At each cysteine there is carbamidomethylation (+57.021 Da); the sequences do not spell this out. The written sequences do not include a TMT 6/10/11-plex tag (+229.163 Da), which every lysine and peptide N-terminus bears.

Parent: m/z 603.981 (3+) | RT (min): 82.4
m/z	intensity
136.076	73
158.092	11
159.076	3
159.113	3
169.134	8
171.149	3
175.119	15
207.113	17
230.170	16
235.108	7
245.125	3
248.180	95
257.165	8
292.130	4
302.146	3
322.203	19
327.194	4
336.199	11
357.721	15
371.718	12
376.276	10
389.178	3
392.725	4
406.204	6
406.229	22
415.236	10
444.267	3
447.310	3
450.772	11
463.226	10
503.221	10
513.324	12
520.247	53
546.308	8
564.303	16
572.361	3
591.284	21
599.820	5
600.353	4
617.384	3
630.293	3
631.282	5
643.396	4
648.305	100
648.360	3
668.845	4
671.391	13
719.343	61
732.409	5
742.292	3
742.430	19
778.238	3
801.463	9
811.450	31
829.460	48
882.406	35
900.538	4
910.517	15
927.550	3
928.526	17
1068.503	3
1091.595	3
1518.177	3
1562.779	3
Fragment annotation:
y_1 175.119
y_4 406.204
y_5 463.226
y_6 520.247
y_7 591.284
y_8 648.305
y_9 719.343
y_10 882.406
y_12 1068.503
b_3 513.324
b_4 600.353
b_5 671.391
b_6 742.430
b_7 829.460
b_8 928.526
b_9 1091.595
y_1-NH3 158.092
y_2-NH3 245.125
y_3-NH3 302.146
y_4-NH3 389.178
y_6-NH3 503.221
y_8-H2O 630.293
y_8-NH3 631.282
b_7-H2O 811.450
b_8-H2O 910.517
a_4 572.361
a_5 643.396
a_7 801.463
a_8 900.538
internal SA 159.076
internal YA-CO 207.113
internal YA 235.108
internal YAG 292.130
Imm-Y 136.076
intact tag 230.170
Possible sequences:
  PVSSAASVYAGAGGSGSR [very strong]
Modified residues: only the fixed ones
Chemical formula: C73[13C]4H125N22[15N]O27
Calculated monoisotopic mass: 1808.9220 Da
Intensity explained: 68%
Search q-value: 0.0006
Protein: Keratin, type I cytoskeletal 18 (KRT18, P05783)
Observed mass: 1808.921 Da

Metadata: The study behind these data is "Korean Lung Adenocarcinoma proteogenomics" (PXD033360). The sample was prepared from Homo sapiens. The sample: material: lung tissue; clinical group: never-smoker lung adenocarcinoma without EGFR or ALK alteration; extract: tryptic peptides, high-pH reversed-phase fraction, global proteome; fraction: 10. Cleaved with trypsin. Instrument used: Q Exactive. Fragmentation used: HCD.